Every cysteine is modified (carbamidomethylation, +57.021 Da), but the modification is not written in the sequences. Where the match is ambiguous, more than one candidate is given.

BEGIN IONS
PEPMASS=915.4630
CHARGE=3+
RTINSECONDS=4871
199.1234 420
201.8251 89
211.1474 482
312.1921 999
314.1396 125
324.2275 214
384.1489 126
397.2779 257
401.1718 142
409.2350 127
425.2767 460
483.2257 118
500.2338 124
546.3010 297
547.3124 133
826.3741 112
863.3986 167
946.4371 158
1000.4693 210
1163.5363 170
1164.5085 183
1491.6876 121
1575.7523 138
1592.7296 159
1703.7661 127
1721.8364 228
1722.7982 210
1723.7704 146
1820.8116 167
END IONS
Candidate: TPLIVSGANAVETSQLYHMADHYVK - good
Modifications: none | Formula: C122H190N32O38S | Share of listed intensity explained: 54% | Backbone bonds with an ion: 9 of 24 | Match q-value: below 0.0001 | From protein: Protein translocase subunit SecA 1 (secA1, Q97PD6) | Position in protein: 219-243 | Taxon: Streptococcus pneumoniae | Neutral mass: 2743.367 Da | Order not fixed by the main ion series: T1-L3, V5-N9, A10-E12, S14-L16, M19-D21, H22-K25
Explained peaks: 546.3010 (y4); 863.3986 (y7); 1000.4693 (y8); 1163.5363 (y9); 1491.6876 (y12); 1592.7296 (y13); 946.4371 (y16(2+)); 312.1921 (b3); 425.2767 (b4); 1575.7523 (y13-NH3); 1703.7661 (y14-H2O); 397.2779 (a4); 324.2275 (PLI internal)

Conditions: The sample analysed here came from Streptococcus pneumoniae TIGR4. The study checks for ribosomal protein bL27 and its N-terminal processing in purified 70S ribosomes of Streptococcus pneumoniae. Ribosomes from wild-type TIGR4 are compared with those from a TIGR4 mutant lacking the Prp protease, one run each. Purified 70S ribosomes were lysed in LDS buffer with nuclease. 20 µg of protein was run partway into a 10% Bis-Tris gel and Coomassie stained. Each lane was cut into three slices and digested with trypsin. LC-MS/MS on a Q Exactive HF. The sample: strain: TIGR4; material: purified 70S ribosome; genotype: wild type; extract: in-gel trypsin digest, three gel slices. Enzyme used for proteolysis: trypsin. What were the spectra measured on? Q Exactive HF.